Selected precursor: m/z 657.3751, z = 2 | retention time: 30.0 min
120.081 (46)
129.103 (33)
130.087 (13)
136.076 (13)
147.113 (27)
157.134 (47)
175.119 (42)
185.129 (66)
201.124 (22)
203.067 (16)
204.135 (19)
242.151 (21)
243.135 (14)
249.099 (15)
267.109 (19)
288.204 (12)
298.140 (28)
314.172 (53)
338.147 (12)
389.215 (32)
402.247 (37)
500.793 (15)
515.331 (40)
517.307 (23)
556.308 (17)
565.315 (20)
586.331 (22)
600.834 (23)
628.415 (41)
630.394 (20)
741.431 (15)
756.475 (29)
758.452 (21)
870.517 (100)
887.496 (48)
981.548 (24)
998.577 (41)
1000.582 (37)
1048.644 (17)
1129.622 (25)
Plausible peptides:
1. LAELEQLKGQGK [high, 99%]
Modifications: none; Monoisotopic mass: 1312.7351 Da; Precursor mass error: +0.4 ppm; Share of listed intensity explained: 49%; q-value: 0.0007; Source protein: Vimentin (VIM, P08670); Organism: Homo sapiens; Precursor neutral mass: 1312.736 Da
Fragment ions:
120.081 (46) unassigned
129.103 (33) y1-H2O
130.087 (13) y1-NH3
136.076 (13) unassigned
147.113 (27) y1
157.134 (47) a2
175.119 (42) unassigned
185.129 (66) b2
201.124 (22) unassigned
203.067 (16) unassigned
204.135 (19) y2
242.151 (21) QL internal
243.135 (14) EL internal
249.099 (15) unassigned
267.109 (19) unassigned
288.204 (12) unassigned
298.140 (28) unassigned
314.172 (53) b3
338.147 (12) unassigned
389.215 (32) y4
402.247 (37) unassigned
500.793 (15) y9++
515.331 (40) unassigned
517.307 (23) y5
556.308 (17) unassigned
565.315 (20) y10++
586.331 (22) unassigned
600.834 (23) y11++
628.415 (41) unassigned
630.394 (20) y6
741.431 (15) y7-NH3
756.475 (29) unassigned
758.452 (21) y7
870.517 (100) unassigned
887.496 (48) y8
981.548 (24) unassigned
998.577 (41) unassigned
1000.582 (37) y9
1048.644 (17) unassigned
1129.622 (25) y10

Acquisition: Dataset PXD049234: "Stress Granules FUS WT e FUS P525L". Species of origin: Homo sapiens. Sample details: material: stress granule immunoprecipitate; genotype: FUS P525L; treatment: anti-GFP pull-down (GFP-G3BP1); stress: sodium arsenite 0.5 mM. The enzyme used for digestion was trypsin. Measured on Orbitrap Exploris 480 (HCD).